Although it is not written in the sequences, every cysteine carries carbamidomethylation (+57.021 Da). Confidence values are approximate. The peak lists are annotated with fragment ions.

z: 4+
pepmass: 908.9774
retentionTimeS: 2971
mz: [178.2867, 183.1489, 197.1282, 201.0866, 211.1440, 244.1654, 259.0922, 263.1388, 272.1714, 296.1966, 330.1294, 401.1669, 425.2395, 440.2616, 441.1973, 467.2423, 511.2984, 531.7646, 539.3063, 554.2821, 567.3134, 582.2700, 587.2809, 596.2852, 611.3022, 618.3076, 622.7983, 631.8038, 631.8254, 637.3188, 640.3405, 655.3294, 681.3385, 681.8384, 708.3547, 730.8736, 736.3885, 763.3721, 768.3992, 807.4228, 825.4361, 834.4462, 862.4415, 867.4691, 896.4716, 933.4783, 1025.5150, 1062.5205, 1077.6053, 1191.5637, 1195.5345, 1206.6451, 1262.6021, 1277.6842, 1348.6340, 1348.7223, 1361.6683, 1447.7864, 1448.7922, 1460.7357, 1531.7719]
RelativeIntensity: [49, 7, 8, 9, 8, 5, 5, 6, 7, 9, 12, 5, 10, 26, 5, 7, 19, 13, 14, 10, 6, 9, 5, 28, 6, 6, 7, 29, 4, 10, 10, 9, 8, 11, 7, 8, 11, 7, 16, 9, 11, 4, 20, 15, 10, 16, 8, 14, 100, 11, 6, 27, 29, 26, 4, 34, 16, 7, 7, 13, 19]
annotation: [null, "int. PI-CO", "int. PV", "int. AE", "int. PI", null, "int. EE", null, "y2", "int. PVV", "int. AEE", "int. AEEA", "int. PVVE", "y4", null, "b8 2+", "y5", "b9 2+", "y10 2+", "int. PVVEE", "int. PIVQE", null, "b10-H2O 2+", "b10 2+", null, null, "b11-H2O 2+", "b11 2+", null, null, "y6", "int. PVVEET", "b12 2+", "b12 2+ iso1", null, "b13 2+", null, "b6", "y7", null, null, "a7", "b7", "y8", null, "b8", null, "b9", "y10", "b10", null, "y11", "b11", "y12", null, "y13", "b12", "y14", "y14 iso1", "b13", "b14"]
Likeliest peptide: VRYEQSVAEEAVVAPVVEETVAAEPIVQEAPAPR
Assignment confidence: 0.99
PTMs: none
Error: +2.0 ppm
Intensity explained: 80%
Source protein: Ribonuclease E (rne, P21513)
Residues: 729-762
Neutral mass: 3631.880 Da
Stretches of unproven order: V1-S6, P15-T20, P25-I26, P31-A32, P33-R34

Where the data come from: Derived from Escherichia coli. Recorded for this sample: run type: fraction series; strain: K12; material: affinity pull-down eluate from cell lysate; genotype: SPA-tagged yacL; treatment: anti-FLAG pull-down, bait YacL; extract: sulfo-SDA crosslinked tryptic peptides, peptide size exclusion fraction; fraction: SEC fraction 05. enzyme=trypsin. Instrument for these spectra: Orbitrap Fusion Lumos.